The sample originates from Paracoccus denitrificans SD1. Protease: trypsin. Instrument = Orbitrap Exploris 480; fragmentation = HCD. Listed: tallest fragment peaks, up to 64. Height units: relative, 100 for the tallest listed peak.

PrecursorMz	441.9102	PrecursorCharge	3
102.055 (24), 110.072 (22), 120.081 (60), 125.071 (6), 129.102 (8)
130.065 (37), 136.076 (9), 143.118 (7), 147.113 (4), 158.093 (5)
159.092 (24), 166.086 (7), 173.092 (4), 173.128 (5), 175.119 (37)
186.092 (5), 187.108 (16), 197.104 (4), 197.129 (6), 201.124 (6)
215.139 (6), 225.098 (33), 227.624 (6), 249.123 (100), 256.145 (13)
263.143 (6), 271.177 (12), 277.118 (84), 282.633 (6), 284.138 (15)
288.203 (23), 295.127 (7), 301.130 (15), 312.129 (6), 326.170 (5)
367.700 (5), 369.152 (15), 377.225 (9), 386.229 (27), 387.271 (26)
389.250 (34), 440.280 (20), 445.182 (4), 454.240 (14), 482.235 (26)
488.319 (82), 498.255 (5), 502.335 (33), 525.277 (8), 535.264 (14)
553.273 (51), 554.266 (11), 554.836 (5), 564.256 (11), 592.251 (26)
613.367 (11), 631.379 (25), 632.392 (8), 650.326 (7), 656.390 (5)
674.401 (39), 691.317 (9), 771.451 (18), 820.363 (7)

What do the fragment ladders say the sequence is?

Since the precursor at m/z 441.9102 has charge 3+, its neutral mass is 1322.709 Da.

y ladder, read from the C-terminal end, beginning with water plus a proton (19.018):
y1 175.119: +156.101 = R
y2 288.203: +113.084 = L/I
y3 387.271: +99.068 = V
y4 488.319: +101.048 = T
y5 674.401: +186.082 = W
y6 771.451: +97.050 = P
Difference between MH+ and the last y ion: 552.27 = a gap, not read here

b series, reading in from the N-terminus, initial value a proton (1.007):
b2 225.098: +224.091 = perhaps H + S (order unknown)
b3 312.129: +87.031 = S
b4 369.152: +57.023 = G
b5 482.235: +113.083 = L/I
b6 553.273: +71.038 = A
b7 650.326: +97.053 = P

Result: [gap 224.091]SGLAPWTVLR, incomplete where a mass is shown. Any L could be I.

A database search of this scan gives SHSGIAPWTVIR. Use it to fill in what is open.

224.091 = SH (calculated 224.091)
The whole peptide comes to 1322.710 Da, against 1322.709 measured.

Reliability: 0.99
Identified fragments:
| m/z | ion |
|---|---|
| 175.119 | y1 |
| 288.203 | y2 |
| 387.271 | y3 |
| 488.319 | y4 |
| 674.401 | y5 |
| 771.451 | y6 |
| 386.229 | y6 2+ |
| 225.098 | b2 |
| 312.129 | b3 |
| 369.152 | b4 |
| 482.235 | b5 |
| 553.273 | b6 |
| 650.326 | b7 |
| 158.093 | y1-NH3 |
| 271.177 | y2-NH3 |
| 656.390 | y5-H2O |
| 377.225 | y6-H2O 2+ |
| 535.264 | b6-H2O |
| 197.104 | a2 |
| 284.138 | a3 |
| 454.240 | a5 |
| 525.277 | a6 |
| 173.128 | int TV-CO |
| 201.124 | int TV |
| 110.072 | imm. H |
| 159.092 | imm. W |